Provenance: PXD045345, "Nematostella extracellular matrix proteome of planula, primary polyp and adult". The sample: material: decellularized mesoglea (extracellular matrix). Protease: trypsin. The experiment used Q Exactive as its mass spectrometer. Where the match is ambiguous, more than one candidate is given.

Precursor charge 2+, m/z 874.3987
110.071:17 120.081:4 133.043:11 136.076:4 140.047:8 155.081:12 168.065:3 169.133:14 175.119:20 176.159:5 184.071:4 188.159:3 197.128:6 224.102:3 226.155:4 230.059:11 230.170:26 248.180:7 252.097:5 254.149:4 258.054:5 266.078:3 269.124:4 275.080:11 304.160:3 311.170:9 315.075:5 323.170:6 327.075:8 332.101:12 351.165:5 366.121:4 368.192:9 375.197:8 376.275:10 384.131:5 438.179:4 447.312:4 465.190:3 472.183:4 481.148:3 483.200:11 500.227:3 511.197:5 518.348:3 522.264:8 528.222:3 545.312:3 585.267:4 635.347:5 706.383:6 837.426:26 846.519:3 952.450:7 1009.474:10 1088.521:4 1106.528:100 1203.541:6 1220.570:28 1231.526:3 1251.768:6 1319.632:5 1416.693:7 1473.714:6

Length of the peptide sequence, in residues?
Residues: 16.

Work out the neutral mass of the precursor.
It is 1746.783 Da, since (m/z − 1.00728) × 2 gives that value.

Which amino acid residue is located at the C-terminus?
That is arginine (R).

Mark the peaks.
175.12: y1 +R
304.16: y2 +E
375.20: y3 +A
522.26: y4 +F
635.35: y5 +L
706.38: y6 +A
837.43: y7 +M
952.45: y8 +D
1009.47: y9 +G
1106.53: y10 +P
1220.57: y11 +N
1319.63: y12 +V
1416.69: y13 +P
1473.71: y14 +G
275.08: b2 +C(cam)N
332.10: b3 +G
528.22: b5 +PV
1088.52: y10-H2O
1203.54: y11-NH3
258.05: b2-NH3
315.08: b3-NH3
511.20: b5-NH3
133.04: a1
500.23: a5
155.08: internal GP
169.13: internal PV-CO
197.13: internal PV
254.15: internal GPV
269.12: internal NGP
311.17: internal PVN
368.19: internal NGPV
472.18: internal PGDMA
585.27: internal PGDMAL
120.08: F immonium

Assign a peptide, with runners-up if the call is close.
C(cam)NGPVNPGDMALFAER 0.99

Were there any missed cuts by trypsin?
The peptide contains none.